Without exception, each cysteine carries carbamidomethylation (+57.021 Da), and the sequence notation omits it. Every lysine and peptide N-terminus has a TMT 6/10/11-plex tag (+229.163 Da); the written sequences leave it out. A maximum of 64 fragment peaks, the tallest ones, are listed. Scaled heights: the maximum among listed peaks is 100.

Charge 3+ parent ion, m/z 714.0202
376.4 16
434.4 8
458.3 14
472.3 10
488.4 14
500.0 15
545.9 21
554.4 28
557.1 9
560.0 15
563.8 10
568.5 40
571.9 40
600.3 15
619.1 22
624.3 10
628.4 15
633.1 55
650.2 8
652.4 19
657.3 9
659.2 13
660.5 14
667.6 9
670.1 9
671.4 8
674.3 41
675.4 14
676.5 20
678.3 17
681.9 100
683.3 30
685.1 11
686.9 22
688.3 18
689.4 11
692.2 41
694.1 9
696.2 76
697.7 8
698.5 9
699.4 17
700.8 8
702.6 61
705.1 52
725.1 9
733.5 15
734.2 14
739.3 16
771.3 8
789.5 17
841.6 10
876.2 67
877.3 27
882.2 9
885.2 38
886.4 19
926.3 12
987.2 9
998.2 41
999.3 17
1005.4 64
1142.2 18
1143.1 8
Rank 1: EIQNGNLHESDSESVPR
Conf.: 0.99
Formula: C85[13C]4H143N26[15N]O34; Calculated monoisotopic mass: 2139.0395 Da; Matched intensity: 43%; Bond coverage: 9 of 16; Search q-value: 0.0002; Source protein: Kinectin (KTN1, Q86UP2); Location: 66-82; Taxon: Homo sapiens; Residues the ladder does not order: E1-I2, N4-G5, S10-D11, S12-E13, S14-R17
Annotated peaks: 458.3 y4+ | 472.3 b2+ | 568.5 b8++ | 571.9 y10++ | 600.3 b3+ | 628.4 y11++ | 633.1 b9++ | 674.3 y6+ | 675.4 y6+ isotope | 685.1 y12++ | 696.2 b4-H2O+ | 876.2 y8+ | 877.3 y8+ isotope | 885.2 b6+ or b14++ | 998.2 b7+ | 999.3 b7+ isotope | 1005.4 y9+ | 1142.2 y10+ | 1143.1 y10+ isotope

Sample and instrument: Biological source: Homo sapiens. Sample conditions: run type: fraction series; material: hiPSC-derived pancreatic endocrine cells and adult pancreatic islets (mixed in TMT pool); extract: basic pH reversed-phase peptide fraction. Digestion was done with trypsin. Peptides were fragmented with CID and the spectra were recorded on Orbitrap Fusion. Expect fragment mass errors of up to 0.5 m/z.